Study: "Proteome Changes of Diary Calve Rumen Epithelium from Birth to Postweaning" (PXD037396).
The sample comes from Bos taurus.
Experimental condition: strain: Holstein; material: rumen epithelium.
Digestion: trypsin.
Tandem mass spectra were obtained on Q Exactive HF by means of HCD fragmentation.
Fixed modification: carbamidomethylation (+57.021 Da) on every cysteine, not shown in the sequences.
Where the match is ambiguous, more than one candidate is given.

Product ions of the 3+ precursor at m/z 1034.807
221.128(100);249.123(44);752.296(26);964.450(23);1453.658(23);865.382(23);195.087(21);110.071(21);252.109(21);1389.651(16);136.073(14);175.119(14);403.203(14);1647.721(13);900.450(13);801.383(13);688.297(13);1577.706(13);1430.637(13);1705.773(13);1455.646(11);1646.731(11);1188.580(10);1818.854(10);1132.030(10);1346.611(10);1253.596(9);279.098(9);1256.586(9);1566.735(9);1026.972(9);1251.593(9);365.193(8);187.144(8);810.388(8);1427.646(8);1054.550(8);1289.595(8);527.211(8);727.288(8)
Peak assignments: {"175.119": "y1 +R", "403.203": "y3 +NN", "752.296": "y6 +SM[+15.9949]D", "865.382": "y7 +L", "964.450": "y8 +V", "1251.593": "y11 +TSV", "1453.658": "y13 +SD", "1566.735": "y14 +I", "1132.030": "y20^2+", "1188.580": "y21^2+ +L", "1427.646": "y25^2+", "249.123": "b2 +TF", "527.211": "b4 +YD", "727.288": "b6 +AE", "688.297": "y6-64", "801.383": "y7-64", "900.450": "y8-64", "1389.651": "y13-64", "1455.646": "b26-18^2+", "221.128": "a2", "279.098": "int. YD", "110.071": "immonium H", "136.073": "immonium Y"}
Likeliest peptide: TFYDAELAQMQTHISDTSVVLSM[+15.9949]DNNR (prob. 90%)
Modified residues: oxidation on M23; Explained intensity: 69%; Backbone bonds with an ion: 12 of 26; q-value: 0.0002; Measured neutral mass: 3101.399 Da